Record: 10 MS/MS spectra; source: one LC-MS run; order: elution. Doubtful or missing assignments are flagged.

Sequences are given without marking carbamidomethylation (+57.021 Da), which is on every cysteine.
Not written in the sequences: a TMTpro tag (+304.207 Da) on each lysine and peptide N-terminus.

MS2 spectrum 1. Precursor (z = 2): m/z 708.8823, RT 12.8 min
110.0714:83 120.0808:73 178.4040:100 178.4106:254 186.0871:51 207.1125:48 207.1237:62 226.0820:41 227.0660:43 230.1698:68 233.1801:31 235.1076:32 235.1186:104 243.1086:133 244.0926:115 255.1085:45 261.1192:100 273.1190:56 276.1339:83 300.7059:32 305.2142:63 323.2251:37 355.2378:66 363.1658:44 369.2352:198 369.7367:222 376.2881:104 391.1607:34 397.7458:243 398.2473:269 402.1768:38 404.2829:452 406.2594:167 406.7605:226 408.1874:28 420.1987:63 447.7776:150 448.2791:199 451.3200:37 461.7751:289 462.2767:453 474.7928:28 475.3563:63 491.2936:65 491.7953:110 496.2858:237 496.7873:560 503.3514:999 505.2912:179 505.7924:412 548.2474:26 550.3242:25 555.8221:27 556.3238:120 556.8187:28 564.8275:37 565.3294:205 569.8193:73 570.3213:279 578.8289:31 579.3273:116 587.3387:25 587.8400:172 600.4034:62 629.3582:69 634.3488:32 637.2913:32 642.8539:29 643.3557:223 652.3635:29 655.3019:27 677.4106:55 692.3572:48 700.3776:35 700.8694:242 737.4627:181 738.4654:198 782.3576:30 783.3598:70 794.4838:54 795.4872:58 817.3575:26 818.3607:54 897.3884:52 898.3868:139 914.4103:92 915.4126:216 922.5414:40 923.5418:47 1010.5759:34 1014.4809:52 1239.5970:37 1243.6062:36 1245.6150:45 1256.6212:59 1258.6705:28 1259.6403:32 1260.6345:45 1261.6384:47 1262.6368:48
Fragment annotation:
110.0714: imm(H)
120.0808: imm(F)
186.0871: int(GQ)
207.1125: int(SF-28)
207.1237: int(PH-28)
235.1076: int(SF)
235.1186: int(PH)
243.1086: y2-18
244.0926: y2-17
255.1085: int(GQS-18)
261.1192: y2
273.1190: int(GQS)
276.1339: int(FQ)
305.2142: whole tag
363.1658: int(QSF)
376.2881: a1
391.1607: y3-17
397.7458: b5^2
404.2829: b1
408.1874: y3
420.1987: int(PHGQ)
461.7751: b6^2
475.3563: a2
496.2858: b7-18^2
503.3514: b2
505.2912: b7^2
569.8193: b8-18^2
578.8289: b8^2
600.4034: b3
642.8539: b9^2
737.4627: b4
794.4838: b5
817.3575: y7
897.3884: y8-17
914.4103: y8
922.5414: b6
Best match: VVPHGQSFQN (confident, 99%)
Elemental formula: C57[13C]7H98N16[15N]2O18
Precursor error: +1.3 ppm
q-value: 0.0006
Specificity: one end was not made by the enzyme

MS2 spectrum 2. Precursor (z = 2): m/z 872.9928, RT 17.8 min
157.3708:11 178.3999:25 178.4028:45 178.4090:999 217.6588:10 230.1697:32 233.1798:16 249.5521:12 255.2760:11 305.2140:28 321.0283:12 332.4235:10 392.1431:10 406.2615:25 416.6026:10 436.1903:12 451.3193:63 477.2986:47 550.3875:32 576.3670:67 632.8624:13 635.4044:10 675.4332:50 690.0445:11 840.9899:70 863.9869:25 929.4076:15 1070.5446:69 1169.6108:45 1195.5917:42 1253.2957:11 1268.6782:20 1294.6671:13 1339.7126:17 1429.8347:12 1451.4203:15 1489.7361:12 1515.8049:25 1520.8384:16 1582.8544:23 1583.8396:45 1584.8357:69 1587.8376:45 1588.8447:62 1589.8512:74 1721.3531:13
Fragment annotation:
305.2140: whole tag
406.2615: b1
451.3193: y1
477.2986: b2
550.3875: y2
576.3670: b3
675.4332: b4
863.9869: prec-18^2
1070.5446: y7
1169.6108: y8
1195.5917: b9
1268.6782: y9
1294.6671: b10
1339.7126: y10
Best match: TAVVGSTCDVK (confident, 99%)
Elemental formula: C62[13C]14H131N15[15N]4O24S
Precursor error: +1.4 ppm
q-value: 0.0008
Specificity: one end was not made by the enzyme

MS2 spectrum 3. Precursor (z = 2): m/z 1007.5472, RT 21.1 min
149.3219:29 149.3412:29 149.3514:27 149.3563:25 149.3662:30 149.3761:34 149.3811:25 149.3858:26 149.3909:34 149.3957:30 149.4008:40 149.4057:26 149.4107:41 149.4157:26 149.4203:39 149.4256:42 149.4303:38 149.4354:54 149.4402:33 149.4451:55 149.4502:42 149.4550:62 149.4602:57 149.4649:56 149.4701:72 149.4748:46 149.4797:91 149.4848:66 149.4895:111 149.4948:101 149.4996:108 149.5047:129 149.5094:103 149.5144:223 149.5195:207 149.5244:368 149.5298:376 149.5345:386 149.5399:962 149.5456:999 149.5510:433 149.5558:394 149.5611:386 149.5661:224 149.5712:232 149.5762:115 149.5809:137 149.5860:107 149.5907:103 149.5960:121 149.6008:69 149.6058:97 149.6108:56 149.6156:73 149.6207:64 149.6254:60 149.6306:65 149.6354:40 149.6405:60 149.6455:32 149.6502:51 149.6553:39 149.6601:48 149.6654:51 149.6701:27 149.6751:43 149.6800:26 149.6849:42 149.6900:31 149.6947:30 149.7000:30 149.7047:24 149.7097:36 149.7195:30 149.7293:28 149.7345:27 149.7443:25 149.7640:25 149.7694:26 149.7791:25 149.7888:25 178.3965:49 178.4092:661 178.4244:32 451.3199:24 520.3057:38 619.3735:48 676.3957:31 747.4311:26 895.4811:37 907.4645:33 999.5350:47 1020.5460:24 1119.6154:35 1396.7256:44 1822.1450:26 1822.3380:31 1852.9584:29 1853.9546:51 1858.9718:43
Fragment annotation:
451.3199: y1
520.3057: b2
619.3735: b3
676.3957: b4
747.4311: b5
895.4811: y5
907.4645: b6
1020.5460: b7
1119.6154: b8
Best match: SQVGACIVNSENK (tentative, 40%)

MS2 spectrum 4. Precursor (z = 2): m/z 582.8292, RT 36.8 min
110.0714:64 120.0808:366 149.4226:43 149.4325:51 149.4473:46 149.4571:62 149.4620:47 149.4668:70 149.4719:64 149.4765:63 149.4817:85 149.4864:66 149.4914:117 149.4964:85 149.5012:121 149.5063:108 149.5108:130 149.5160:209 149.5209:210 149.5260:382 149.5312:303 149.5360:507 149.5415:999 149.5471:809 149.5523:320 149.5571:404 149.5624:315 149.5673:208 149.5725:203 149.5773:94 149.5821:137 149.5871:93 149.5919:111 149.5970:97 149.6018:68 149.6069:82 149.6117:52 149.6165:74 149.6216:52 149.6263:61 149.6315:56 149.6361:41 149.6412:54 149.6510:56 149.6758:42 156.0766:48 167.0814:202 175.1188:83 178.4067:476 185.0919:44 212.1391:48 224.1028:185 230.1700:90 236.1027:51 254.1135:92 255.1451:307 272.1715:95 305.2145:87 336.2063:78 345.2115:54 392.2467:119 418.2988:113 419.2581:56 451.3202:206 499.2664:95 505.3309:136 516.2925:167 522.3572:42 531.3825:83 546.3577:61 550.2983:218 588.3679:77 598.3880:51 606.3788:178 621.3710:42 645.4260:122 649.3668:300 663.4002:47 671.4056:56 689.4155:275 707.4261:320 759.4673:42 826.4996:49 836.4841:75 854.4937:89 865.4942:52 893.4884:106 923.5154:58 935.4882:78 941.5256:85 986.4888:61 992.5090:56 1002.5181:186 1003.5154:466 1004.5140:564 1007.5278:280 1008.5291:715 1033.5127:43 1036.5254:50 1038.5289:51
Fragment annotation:
120.0808: imm(F)
175.1188: y1
255.1451: y2-17
272.1715: y2
305.2145: whole tag
419.2581: b1
499.2664: y4-17
516.2925: y4
550.2983: b2
621.3710: a3
649.3668: b3
865.4942: a5
893.4884: b5
Best match: NMVPFPR (tentative, 50%)

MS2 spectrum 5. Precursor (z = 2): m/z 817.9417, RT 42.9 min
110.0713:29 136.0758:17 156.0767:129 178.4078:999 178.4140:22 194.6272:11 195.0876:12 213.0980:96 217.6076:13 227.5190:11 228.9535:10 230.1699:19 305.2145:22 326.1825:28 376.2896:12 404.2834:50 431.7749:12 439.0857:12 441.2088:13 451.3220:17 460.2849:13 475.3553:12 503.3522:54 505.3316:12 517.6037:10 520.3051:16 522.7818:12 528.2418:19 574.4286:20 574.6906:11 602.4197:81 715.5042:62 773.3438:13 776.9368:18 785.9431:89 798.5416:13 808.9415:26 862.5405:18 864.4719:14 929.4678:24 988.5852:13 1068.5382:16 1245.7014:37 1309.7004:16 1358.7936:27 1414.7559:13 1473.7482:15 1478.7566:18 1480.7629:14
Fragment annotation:
110.0713: imm(H)
156.0767: y1
195.0876: y2-18
213.0980: y2
305.2145: whole tag
326.1825: y3
376.2896: a1
404.2834: b1
441.2088: y4
475.3553: a2
503.3522: b2
528.2418: y5
574.4286: a3
602.4197: b3
715.5042: b4
773.3438: y8
785.9431: prec-64^2
798.5416: b5-64
808.9415: prec-18^2
862.5405: b5
988.5852: b7-18
1068.5382: y11-64
1245.7014: b10-64
1309.7004: b10
1358.7936: b11-64
Best match: VVVLM(ox)GSTSDLGH (confident, 99%)
Elemental formula: C64[13C]7H120N16[15N]2O23S
Precursor error: +1.1 ppm
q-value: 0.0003
Specificity: one end was not made by the enzyme

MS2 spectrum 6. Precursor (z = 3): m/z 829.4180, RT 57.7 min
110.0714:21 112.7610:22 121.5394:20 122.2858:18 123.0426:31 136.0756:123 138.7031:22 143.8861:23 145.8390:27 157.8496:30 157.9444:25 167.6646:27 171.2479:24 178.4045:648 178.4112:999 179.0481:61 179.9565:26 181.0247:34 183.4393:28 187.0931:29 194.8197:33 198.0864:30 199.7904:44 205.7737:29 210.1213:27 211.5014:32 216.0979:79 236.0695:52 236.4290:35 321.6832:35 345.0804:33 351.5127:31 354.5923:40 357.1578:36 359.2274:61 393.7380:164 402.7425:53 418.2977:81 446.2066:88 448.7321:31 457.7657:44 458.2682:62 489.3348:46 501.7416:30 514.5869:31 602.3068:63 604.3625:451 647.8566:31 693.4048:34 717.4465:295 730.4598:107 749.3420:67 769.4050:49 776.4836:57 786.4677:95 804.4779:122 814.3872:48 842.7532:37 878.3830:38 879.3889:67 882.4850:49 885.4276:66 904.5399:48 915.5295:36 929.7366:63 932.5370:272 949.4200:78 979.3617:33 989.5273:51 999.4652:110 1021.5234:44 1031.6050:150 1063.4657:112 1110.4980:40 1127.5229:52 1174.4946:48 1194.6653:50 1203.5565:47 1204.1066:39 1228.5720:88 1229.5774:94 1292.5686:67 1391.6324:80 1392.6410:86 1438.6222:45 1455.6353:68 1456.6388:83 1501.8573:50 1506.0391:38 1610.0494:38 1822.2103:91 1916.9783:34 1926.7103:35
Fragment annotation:
136.0756: imm(Y)
179.0481: y1
236.0695: y2
418.2977: b1
446.2066: y4
489.3348: b2
602.3068: y5
604.3625: b3
717.4465: b4
749.3420: y6
776.4836: a5
786.4677: b5-18
804.4779: b5
814.3872: y7-64
878.3830: y7
885.4276: y8-64
904.5399: a6
932.5370: b6
949.4200: y8
999.4652: y9-64
1031.6050: b7
1063.4657: y9
1127.5229: y10-64
1174.4946: y10-17
1194.6653: b8
1228.5720: y11-64
1229.5774: y11-64+i
1292.5686: y11
1391.6324: y12-64
1392.6410: y12-64+i
1455.6353: y12
1456.6388: y12+i
Best match: IADISQVYTQNAEM(ox)RPLGC (confident, 99%)
Elemental formula: C99[13C]7H173N27[15N]2O35S2
Precursor error: +2.2 ppm
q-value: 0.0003
Specificity: one end was not made by the enzyme

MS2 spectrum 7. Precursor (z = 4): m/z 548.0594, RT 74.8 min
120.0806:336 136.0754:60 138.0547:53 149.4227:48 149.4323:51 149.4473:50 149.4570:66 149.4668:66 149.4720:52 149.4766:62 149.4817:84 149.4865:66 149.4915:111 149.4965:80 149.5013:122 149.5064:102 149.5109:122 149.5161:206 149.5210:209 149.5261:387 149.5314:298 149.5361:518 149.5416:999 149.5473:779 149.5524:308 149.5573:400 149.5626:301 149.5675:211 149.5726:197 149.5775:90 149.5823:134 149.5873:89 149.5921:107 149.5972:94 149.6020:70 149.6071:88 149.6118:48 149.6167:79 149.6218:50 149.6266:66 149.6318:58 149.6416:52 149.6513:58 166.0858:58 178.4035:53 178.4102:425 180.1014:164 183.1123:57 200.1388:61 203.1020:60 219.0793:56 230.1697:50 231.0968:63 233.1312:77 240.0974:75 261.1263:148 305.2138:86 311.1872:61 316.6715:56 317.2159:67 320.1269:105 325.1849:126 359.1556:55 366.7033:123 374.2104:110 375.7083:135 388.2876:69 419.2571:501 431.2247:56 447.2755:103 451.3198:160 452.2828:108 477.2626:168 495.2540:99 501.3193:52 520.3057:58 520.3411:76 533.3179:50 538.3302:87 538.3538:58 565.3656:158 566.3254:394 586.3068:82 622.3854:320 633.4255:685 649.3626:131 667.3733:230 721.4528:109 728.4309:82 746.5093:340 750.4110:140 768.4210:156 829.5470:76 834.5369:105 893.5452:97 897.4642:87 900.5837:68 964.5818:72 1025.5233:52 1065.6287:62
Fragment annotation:
120.0806: imm(F)
305.2138: whole tag
317.2159: y3^2
320.1269: int(TAM(ox))
359.1556: int(TEQ)
374.2104: int(M(ox)LL)
419.2571: b1
447.2755: y5^2
451.3198: y1
501.3193: y7-64^2
520.3411: y2
533.3179: y7^2
538.3302: a2
566.3254: b2
633.4255: y3
649.3626: b3-18
667.3733: b3
746.5093: y4
750.4110: b4-18
768.4210: b4
829.5470: y5-64
893.5452: y5
897.4642: b5
900.5837: y6-64
964.5818: y6
1025.5233: b6
1065.6287: y7
Best match: NFTTEQVTAM(ox)LLS(-h2o)K (fairly confident, 85%)
Elemental formula: C85[13C]14H163N19[15N]4O29S
Precursor error: +1.2 ppm
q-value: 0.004

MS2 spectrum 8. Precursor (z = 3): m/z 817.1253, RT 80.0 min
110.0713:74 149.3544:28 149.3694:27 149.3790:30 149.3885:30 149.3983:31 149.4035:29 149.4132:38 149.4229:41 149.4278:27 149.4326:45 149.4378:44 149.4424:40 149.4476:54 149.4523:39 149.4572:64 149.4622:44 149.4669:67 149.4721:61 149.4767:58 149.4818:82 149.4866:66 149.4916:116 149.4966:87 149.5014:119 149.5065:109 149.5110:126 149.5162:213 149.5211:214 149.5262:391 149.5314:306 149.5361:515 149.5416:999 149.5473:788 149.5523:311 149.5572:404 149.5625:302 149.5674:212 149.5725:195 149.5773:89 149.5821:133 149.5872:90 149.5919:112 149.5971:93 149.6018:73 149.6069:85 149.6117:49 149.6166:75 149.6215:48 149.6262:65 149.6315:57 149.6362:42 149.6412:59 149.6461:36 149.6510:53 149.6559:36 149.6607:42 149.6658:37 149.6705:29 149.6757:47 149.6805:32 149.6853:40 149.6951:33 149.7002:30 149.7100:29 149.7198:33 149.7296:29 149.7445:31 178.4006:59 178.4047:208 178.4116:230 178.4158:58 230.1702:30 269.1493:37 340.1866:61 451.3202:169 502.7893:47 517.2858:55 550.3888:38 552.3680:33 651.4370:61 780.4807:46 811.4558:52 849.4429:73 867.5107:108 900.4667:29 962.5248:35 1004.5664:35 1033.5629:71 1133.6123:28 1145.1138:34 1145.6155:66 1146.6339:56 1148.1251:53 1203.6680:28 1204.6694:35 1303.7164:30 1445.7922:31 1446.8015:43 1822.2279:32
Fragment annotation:
110.0713: imm(H)
451.3202: y1
502.7893: y6^2
550.3888: y2
651.4370: y3
780.4807: y4
811.4558: prec-17^3
849.4429: b4
867.5107: y5
962.5248: b5
1004.5664: y6
1033.5629: b6
1133.6123: y7
1203.6680: b8
1204.6694: b8+i
1303.7164: y9
1445.7922: b10
1446.8015: b10+i
Best match: TWEQLALGLEHSETVK (fairly confident, 90%)
Elemental formula: C98[13C]14H179N23[15N]4O33
Precursor error: +1.3 ppm
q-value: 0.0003
Specificity: one end was not made by the enzyme

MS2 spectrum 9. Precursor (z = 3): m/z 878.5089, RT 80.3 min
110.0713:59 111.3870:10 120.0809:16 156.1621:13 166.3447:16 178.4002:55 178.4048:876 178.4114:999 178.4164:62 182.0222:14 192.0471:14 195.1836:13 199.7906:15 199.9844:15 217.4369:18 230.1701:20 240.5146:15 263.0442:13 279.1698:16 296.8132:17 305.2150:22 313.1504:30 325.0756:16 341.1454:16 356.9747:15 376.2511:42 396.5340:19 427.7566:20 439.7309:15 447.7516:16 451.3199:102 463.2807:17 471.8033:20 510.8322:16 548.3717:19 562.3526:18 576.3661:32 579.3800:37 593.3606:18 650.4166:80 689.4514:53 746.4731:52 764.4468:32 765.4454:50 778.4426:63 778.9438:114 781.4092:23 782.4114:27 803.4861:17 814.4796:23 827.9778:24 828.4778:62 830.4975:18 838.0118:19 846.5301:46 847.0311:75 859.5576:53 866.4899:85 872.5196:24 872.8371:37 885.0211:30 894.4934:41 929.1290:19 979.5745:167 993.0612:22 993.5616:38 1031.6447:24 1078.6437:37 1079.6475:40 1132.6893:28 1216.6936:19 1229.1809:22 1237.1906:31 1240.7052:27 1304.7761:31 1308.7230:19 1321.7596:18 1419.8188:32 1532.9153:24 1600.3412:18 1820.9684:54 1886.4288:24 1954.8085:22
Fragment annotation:
110.0713: imm(H)
305.2150: whole tag
376.2511: b1
451.3199: y1
463.2807: b2
548.3717: a3
562.3526: y2-17
576.3661: b3
579.3800: y2
650.4166: y3
689.4514: b4
746.4731: b5
765.4454: y4
778.4426: b13^2
778.9438: b13^2+i
827.9778: b14^2
859.5576: b6
866.4899: y5
872.8371: prec-17^3
979.5745: y6
1031.6447: b8
1078.6437: y7
1079.6475: y7+i
1132.6893: b9
1304.7761: b11
Best match: ASLIGLTATATNHVLTDAQK (confident, 99%)
Elemental formula: C103[13C]14H199N27[15N]4O36
Precursor error: +0.1 ppm
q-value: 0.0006
Specificity: one end was not made by the enzyme

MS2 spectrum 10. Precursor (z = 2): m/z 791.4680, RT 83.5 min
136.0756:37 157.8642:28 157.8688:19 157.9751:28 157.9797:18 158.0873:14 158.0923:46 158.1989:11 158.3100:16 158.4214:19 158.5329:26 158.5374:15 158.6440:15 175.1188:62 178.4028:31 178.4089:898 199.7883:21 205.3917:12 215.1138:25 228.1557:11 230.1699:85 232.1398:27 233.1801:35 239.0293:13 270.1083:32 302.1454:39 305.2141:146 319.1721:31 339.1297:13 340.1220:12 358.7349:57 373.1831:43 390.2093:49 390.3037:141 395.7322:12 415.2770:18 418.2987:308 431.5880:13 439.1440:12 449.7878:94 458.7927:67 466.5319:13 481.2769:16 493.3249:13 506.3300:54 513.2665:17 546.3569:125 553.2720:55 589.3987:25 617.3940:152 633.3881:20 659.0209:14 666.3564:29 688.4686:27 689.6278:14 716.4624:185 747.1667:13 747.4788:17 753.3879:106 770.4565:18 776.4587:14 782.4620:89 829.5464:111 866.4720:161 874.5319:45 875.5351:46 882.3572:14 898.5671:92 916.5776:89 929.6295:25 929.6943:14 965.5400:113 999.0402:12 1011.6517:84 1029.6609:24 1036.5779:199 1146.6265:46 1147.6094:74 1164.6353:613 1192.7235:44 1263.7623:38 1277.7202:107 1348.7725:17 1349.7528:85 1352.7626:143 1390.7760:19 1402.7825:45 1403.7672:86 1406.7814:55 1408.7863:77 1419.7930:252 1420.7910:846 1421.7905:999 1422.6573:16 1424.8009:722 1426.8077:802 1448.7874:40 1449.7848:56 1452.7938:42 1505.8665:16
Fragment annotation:
136.0756: imm(Y)
158.0923: y1-17
175.1188: y1
215.1138: y2-17
232.1398: y2
302.1454: y3-17
305.2141: whole tag
319.1721: y3
373.1831: y4-17
390.2093: y4
390.3037: a1
418.2987: b1
546.3569: b2
553.2720: y5
589.3987: a3
617.3940: b3
666.3564: y6
688.4686: a4
716.4624: b4
753.3879: y7
782.4620: prec-18^2
829.5464: b5
866.4720: y8
898.5671: b6-18
916.5776: b6
965.5400: y9
1011.6517: b7-18
1029.6609: b7
1036.5779: y10
1146.6265: y11-18
1147.6094: y11-17
1164.6353: y11
1192.7235: b8
1263.7623: b9
Best match: IQAVLSLYASGR (confident, 99%)
Elemental formula: C65[13C]7H121N17[15N]2O20
Precursor error: +0.2 ppm
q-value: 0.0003
Specificity: one end was not made by the enzyme

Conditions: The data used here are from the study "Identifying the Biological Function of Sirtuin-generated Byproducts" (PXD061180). The specimen is from Homo sapiens. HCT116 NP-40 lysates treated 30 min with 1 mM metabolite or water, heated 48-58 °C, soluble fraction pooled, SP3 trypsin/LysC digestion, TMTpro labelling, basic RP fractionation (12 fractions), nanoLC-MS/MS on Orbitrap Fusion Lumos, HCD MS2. Digestion enzyme: trypsin. Acquisition: HCD on Orbitrap Fusion Lumos.